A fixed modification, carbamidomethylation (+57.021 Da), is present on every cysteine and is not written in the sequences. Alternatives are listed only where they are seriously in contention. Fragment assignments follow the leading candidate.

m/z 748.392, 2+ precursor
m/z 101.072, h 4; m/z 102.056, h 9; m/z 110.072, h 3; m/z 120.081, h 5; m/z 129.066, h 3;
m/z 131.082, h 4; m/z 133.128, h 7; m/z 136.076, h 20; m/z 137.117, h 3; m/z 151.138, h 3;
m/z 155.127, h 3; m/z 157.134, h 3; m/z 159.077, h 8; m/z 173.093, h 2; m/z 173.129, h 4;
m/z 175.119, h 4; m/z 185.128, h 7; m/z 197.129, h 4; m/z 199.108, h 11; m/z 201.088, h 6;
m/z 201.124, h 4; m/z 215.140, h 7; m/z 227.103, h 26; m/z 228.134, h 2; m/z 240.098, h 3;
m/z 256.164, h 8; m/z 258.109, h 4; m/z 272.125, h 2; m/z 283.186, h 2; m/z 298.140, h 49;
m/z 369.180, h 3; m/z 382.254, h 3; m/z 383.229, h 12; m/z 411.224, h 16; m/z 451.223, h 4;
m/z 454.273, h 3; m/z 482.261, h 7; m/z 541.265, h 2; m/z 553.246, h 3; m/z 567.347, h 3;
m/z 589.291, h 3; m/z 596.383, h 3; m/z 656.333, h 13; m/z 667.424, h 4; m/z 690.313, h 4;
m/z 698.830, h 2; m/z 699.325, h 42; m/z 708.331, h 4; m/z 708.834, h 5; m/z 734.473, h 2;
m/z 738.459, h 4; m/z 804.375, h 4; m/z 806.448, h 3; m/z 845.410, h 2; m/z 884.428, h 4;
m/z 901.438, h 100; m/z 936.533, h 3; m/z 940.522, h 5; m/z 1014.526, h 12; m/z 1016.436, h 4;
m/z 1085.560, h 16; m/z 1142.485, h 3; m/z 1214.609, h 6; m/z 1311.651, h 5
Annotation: y1 = 175.119; y5 = 589.291; y7 = 804.375; y8 = 901.438; y8^2+ = 451.223; y9 = 1014.526; y10 = 1085.560; y11 = 1214.609; y12 = 1311.651; y12^2+ = 656.333; b2 = 185.128; b4 = 411.224; b5 = 482.261; a2 = 157.134; a4 = 383.229; int. APE = 298.140; int. APEA = 369.180; imm. Q = 101.072; imm. E = 102.056
Candidate: LAPEALPSQGEVER
Est. probability: 99%
Modifications: none; Elemental formula: C64H106N18O23; Calculated monoisotopic mass: 1494.7678 Da; Share of listed intensity explained: 52%; Bonds covered: 8 of 13; Source protein: Proline-, glutamic acid- and leucine-rich protein 1 (PELP1, Q8IZL8); Residues: 1026-1039; Observed mass: 1494.769 Da; Stretches of unproven order: L1-A2, S8-Q9, G10-E13

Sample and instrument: The sample material stems from Homo sapiens. Experimental condition: material: cultured cells; method: SILAC triplex (light, medium, heavy), Q Exactive HCD DDA; mixed cell types: embryonic stem cells, embryonic stem cell-derived MSC, bone marrow-derived MSC; extract: cytosolic protein fraction; fraction: 1. Fragmentation = HCD.